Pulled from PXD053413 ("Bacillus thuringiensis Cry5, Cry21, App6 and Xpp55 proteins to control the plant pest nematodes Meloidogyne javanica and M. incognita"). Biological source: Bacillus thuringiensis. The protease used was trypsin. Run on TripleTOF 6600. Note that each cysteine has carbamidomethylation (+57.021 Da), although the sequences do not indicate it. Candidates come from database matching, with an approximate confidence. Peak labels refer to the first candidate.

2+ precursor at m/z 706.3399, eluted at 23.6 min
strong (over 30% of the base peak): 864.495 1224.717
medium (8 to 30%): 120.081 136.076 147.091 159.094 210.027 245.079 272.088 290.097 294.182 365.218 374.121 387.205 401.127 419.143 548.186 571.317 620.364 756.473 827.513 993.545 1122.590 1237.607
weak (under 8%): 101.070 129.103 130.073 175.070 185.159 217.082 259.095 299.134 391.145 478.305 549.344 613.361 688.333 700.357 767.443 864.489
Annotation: 120.081 (imm. F); 129.103 (y1-H2O); 175.070 (b2); 217.082 (int(DE-CO)); 245.079 (int(DE)); 259.095 (int(EE)); 272.088 (b3-H2O); 290.097 (b3); 294.182 (y2); 365.218 (y3); 374.121 (int(DEE)); 387.205 (int(PFAA)); 391.145 (a4); 401.127 (b4-H2O); 419.143 (b4); 478.305 (y4); 548.186 (b5); 549.344 (y5); 767.443 (y7); 864.495 (y8); 993.545 (y9); 1122.590 (y10); 1237.607 (y11)
Peptide: SSDEEPFAALAFK
Match probability: 99%
Chemical formula: C64H94N14O22
Calculated monoisotopic mass: 1410.6667 Da
Share of listed intensity explained: 64%
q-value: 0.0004
Protein's organism: Bacillus thuringiensis
Observed mass: 1410.665 Da
Order not fixed by the main ion series: F7-A8, F12-K13